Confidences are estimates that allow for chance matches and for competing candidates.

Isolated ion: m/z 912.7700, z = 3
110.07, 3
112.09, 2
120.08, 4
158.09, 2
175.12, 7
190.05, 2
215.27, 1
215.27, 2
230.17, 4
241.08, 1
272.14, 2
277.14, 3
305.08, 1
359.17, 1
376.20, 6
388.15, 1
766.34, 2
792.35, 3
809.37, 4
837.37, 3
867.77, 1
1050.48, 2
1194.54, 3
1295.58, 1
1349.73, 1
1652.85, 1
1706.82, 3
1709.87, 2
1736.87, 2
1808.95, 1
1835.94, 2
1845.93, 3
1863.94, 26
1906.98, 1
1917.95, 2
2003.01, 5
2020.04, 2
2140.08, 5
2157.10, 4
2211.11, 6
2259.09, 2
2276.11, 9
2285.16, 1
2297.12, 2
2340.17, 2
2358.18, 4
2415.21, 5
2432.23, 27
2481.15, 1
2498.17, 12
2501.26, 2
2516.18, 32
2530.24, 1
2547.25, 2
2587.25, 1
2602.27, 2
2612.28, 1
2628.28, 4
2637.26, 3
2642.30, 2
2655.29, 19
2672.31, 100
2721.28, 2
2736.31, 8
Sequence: (ac)-M(ox)DFQHRPGGK(tmt)TGSGGVASSSESNR
ID confidence: almost certain, 99%
Molecular formula: C108[13C]4H179N36[15N]O41S
Theoretical neutral mass: 2735.2884 Da
Precursor error: -0.1 ppm
Cleavages seen: 15 of 23
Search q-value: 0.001
From protein: Splicing factor 3A subunit 2 (SF3A2, Q15428)
Residues whose order the peaks leave open: P7-G8, G12-S13, G14-V16, S18-E21, S22-N23
Matched peaks:
175.12  y1
376.20  y3
766.34  y7
837.37  y8
1050.48  y11
1194.54  y13
1295.58  y14
1652.85  y15
1709.87  y16
1863.94  y18
2020.04  y19
2157.10  y20
2285.16  y21
2432.23  y22
2547.25  y23
190.05  b1
305.08  b2
158.09  y1-NH3
272.14  y2-NH3
359.17  y3-NH3
1845.93  y18-H2O
2003.01  y19-NH3
2140.08  y20-NH3
2415.21  y22-NH3
2530.24  y23-NH3
241.08  b2-CH4SO
388.15  b3-CH4SO
809.37  b6-CH4SO
1736.87  b15-CH4SO
1835.94  b16-CH4SO
1906.98  b17-CH4SO
2297.12  b21-CH4SO
2736.31  precursor
110.07  imm(H)
112.09  imm(R-NH3)
120.08  imm(F)
230.17  intact tag

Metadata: The specimen is from Homo sapiens. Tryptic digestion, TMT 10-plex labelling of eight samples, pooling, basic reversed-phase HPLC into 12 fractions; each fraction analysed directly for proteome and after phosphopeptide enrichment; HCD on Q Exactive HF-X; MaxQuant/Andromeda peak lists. The sample: strain: iPSC line with NKX2-1 GFP and SFTPC tdTomato reporters; material: iPSC-derived alveolar epithelial type 2 cells; genotype: doxycycline-inducible KRAS G12D in AAVS1; extract: whole proteome; tmt mix: doxycycline vs vehicle. Protease: trypsin. Data acquired on Q Exactive HF-X. Peaks come from MaxQuant's processed lists, in which most multiply charged fragments are given as 1+.